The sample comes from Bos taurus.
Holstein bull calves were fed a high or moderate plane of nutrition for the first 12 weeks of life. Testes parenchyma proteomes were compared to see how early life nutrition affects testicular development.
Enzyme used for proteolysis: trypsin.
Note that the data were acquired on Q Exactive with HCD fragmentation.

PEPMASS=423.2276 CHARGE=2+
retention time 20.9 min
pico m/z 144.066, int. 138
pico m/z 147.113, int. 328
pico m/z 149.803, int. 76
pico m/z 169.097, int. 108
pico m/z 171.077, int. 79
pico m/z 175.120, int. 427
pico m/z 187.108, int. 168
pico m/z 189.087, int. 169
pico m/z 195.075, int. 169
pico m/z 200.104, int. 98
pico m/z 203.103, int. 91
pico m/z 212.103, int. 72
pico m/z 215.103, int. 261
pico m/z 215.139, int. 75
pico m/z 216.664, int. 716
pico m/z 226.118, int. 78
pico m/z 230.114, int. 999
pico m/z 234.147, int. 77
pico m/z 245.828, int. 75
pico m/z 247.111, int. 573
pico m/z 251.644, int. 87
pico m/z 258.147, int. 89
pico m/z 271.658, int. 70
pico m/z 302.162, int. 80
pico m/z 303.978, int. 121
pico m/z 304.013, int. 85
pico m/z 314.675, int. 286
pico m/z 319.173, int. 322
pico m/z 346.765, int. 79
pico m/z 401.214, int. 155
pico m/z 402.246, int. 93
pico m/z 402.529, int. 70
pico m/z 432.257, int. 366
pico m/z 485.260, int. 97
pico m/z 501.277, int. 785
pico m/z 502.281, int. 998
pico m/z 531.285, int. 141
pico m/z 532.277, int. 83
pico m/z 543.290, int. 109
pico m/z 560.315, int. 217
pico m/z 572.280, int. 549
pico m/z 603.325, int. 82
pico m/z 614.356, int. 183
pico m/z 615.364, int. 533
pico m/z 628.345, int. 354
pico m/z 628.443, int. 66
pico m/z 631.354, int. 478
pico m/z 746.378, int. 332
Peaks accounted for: 175.120 = y1 +R, 319.173 = y3 +SG, 432.257 = y4 +L, 560.315 = y5 +Q, 631.354 = y6 +A, 746.378 = y7 +D, 215.103 = b2 +VD, 543.290 = y5-NH3, 271.658 = y5-H2O++, 187.108 = a2, 258.147 = a3
Plausible peptides:
#1 VDAQLSGR (firm)
Molecular formula: C34H60N12O13
Theoretical neutral mass: 844.4403 Da
Precursor mass error: +0.4 ppm
Share of listed intensity explained: 24%
From protein: Collagen alpha-1(XVI) chain (COL16A1, A0AAA9TRJ7)
Observed mass: 844.441 Da
Residues the ladder does not order: S6-G7